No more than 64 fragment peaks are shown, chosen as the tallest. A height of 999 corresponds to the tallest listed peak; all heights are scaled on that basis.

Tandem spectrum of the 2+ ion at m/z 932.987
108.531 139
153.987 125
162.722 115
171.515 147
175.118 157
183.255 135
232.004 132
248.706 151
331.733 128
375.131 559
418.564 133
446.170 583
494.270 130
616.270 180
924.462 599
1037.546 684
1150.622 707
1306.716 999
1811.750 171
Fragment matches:
175.118 → y1
494.270 → y4
924.462 → y8
1037.546 → y9
1150.622 → y10
1306.716 → y12
375.131 → b3
446.170 → b4
616.270 → b6
Sequences that fit:
1. DMQALGVLLAEMVFATR (prob. 99%)
Modifications: none
Molecular formula: C82H137N21O24S2
Monoisotopic mass: 1863.9587 Da
Bond coverage: 9 of 16
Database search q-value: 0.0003
Taxon: Homo sapiens

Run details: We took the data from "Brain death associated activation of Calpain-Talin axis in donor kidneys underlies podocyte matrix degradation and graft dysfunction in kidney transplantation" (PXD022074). The sample material stems from Homo sapiens. Sample conditions: run type: fraction series; material: kidney cortex biopsy, pooled; fraction: gel slice 05. Proteolytic enzyme: trypsin. Mass spectrometer: Q Exactive HF.